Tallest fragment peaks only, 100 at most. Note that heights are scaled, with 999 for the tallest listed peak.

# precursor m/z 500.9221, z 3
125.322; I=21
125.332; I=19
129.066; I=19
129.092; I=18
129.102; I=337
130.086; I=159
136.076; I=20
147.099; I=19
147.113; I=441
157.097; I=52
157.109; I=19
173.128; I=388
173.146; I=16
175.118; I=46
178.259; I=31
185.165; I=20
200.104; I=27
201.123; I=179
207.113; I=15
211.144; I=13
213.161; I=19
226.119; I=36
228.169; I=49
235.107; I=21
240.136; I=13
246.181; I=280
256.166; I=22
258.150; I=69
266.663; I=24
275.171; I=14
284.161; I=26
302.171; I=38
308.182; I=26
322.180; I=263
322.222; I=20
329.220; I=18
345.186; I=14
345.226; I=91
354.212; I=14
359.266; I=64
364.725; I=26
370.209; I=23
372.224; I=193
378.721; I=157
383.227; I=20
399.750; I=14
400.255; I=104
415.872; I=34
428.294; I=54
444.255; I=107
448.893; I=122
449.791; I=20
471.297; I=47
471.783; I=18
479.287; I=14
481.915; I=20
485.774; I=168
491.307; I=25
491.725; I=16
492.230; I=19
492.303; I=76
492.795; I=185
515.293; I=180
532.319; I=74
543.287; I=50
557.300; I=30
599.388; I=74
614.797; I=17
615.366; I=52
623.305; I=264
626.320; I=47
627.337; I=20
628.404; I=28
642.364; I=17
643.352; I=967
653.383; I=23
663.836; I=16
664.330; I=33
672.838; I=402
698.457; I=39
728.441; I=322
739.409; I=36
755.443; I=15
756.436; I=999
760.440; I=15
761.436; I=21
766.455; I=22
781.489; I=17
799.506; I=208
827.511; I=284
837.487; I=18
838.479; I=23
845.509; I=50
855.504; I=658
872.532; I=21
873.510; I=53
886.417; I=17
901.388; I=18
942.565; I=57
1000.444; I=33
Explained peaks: {"175.118": "y1", "345.226": "y3", "557.300": "y5", "485.774": "y8^2", "543.287": "y9^2", "623.305": "y10^2", "415.872": "y10^3", "672.838": "y11^2", "448.893": "y11^3", "481.915": "y12^3", "157.097": "b2", "256.166": "b3", "663.836": "b12^2", "157.109": "y1-18", "614.797": "y10-17^2", "664.330": "y11-17^2", "129.102": "a2", "228.169": "a3"}
Sequence: GVVC[Carbamidomethyl]DKREPDGIR (confidence 99%)
PTMs: carbamidomethylation on C4 | Elemental formula: C61H105N21O21S | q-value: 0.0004 | From protein: Kynureninase (Kynu, Q9CXF0) | Residues: 422-434 | Protein's organism: Mus musculus
Further peaks fit a co-eluting peptide: RSTVAQLVK, 2+, precursor 501.31. Ions: y1 147.113, y2 246.181, b3 345.186, y3 359.266, b4 444.255, b5 515.293, b6 643.352, b7 756.436, y8 845.509, b8 855.504

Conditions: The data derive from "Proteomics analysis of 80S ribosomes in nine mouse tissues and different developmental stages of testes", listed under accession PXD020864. In terms of species, the sample is from Mus musculus. The protease used was trypsin. Fragmentation: HCD; instrument: Orbitrap Fusion Lumos.